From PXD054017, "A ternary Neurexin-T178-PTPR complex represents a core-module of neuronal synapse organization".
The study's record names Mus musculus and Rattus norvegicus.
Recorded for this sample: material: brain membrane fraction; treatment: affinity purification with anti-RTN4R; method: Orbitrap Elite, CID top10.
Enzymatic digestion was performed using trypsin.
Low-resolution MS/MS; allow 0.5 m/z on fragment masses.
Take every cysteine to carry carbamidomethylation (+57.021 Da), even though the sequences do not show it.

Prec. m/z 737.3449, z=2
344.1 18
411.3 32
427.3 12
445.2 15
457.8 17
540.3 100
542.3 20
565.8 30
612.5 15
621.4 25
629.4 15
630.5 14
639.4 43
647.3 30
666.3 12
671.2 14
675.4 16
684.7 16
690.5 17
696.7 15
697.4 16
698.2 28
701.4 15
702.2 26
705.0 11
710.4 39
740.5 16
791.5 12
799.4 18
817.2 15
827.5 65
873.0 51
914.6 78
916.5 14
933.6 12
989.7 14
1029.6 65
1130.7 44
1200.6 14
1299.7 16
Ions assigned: y3 +HVR at 411.3; y4 +E at 540.3; y5 +V at 639.4; y6 +T at 740.5; y7 +S at 827.5; y8 +S at 914.6; y8(2+) at 457.8; y9 +D at 1029.6; y10 +T at 1130.7; y10(2+) at 565.8; b3 +(fo)-SVE at 344.1; b4 +T at 445.2; b6 +DS at 647.3; b11 at 1200.6; b12 +V at 1299.7; b4-18 at 427.3; b5-18 at 542.3; b9-18 at 916.5; y5-18 or y11-18(2+) at 621.4
Ranked matches:
- (fo)-SVETDSSTVEHVR - 0.90
Modified residues: formylation on the N-terminus; Chemical formula: C59H96N18O26; Share of listed intensity explained: 63%; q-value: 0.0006; Precursor neutral mass: 1472.675 Da